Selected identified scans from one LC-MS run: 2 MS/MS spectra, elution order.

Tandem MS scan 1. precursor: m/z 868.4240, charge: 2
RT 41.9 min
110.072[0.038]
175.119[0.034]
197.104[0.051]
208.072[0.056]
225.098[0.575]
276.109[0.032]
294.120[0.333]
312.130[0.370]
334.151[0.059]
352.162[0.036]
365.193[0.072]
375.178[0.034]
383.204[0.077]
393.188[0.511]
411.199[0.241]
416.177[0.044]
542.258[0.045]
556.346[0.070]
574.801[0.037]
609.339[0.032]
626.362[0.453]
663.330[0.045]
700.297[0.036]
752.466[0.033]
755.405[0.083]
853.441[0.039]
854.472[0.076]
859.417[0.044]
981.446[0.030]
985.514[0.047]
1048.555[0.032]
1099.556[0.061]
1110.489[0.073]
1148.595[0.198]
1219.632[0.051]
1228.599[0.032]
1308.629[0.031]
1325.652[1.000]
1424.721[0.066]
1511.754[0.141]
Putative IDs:
* SHSVPENMVEPPLSGR (very strong)
PTMs: none | Share of listed intensity explained: 84% | Order not shown by the fragments: S1-H2, P11-G15
Fragment ions:
| m/z | ion |
|---|---|
| 110.072 | imm(H) |
| 175.119 | y1 |
| 197.104 | a2 |
| 225.098 | b2 |
| 294.120 | b3-H2O |
| 312.130 | b3 |
| 383.204 | a4 |
| 393.188 | b4-H2O |
| 411.199 | b4 |
| 609.339 | y6-NH3 |
| 626.362 | y6 |
| 663.330 | y12²⁺ |
| 700.297 | int PENMVE |
| 755.405 | y7 |
| 854.472 | y8 |
| 859.417 | precursor-H2O²⁺ |
| 981.446 | b9 |
| 985.514 | y9 |
| 1099.556 | y10 |
| 1110.489 | b10 |
| 1228.599 | y11 |
| 1308.629 | y12-NH3 |
| 1325.652 | y12 |
| 1424.721 | y13 |
| 1511.754 | y14 |

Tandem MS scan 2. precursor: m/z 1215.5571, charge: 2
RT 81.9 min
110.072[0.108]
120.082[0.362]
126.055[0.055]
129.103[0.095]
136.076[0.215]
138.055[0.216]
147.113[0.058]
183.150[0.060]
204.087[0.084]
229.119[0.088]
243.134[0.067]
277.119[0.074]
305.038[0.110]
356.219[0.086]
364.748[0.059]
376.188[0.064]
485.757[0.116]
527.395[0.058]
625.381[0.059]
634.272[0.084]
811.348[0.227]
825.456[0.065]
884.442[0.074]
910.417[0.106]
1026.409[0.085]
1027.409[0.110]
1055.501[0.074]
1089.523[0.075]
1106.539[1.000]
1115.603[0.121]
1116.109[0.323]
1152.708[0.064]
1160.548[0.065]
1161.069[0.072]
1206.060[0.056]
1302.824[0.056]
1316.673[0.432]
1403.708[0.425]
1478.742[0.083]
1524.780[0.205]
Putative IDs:
* DIFEEDNYSPIPVVNEEEYK as its M+1 isotope (strong)
PTMs: none | Share of listed intensity explained: 60% | Order not shown by the fragments: D1-I2, D6-Y8, P10-I11, P12-V13, N15-Y19
Fragment ions:
| m/z | ion |
|---|---|
| 120.082 | imm(F) |
| 129.103 | y1-H2O |
| 136.076 | imm(Y) |
| 147.113 | y1 |
| 229.119 | b2 |
| 277.119 | int FE |
| 376.188 | b3 |
| 634.272 | b5 |
| 811.348 | y6 |
| 910.417 | y7 |
| 1026.409 | b8 |
| 1027.409 | b8 13C |
| 1106.539 | y9 |
| 1206.060 | precursor-H2O²⁺ |
| 1316.673 | y11 |
| 1403.708 | y12 |

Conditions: Source organism: Homo sapiens. Enzymatic digestion was performed using trypsin. The fragments were produced by HCD.